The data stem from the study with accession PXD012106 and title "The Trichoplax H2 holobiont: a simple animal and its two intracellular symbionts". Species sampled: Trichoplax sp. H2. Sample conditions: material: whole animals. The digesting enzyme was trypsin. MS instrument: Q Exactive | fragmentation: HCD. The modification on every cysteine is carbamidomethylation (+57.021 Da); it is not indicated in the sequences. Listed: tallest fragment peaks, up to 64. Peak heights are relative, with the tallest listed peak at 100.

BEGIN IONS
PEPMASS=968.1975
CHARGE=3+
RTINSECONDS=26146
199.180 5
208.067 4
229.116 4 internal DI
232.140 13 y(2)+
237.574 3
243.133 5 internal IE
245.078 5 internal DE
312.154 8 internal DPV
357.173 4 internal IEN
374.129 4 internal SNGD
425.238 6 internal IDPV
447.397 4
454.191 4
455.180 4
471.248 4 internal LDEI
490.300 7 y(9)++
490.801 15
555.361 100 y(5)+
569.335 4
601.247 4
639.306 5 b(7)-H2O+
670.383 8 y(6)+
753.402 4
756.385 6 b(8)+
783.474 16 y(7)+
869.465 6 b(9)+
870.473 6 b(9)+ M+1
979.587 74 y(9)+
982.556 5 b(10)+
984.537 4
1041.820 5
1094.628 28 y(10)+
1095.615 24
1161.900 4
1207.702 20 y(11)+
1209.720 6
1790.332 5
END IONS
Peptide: AVSNGDIVLIENLDEIIDPVLDPLLGR
Certainty: probable
Other contenders: nothing close
Theoretical neutral mass: 2901.5699 Da; Precursor error: +0.3 ppm; Explained intensity: 77%; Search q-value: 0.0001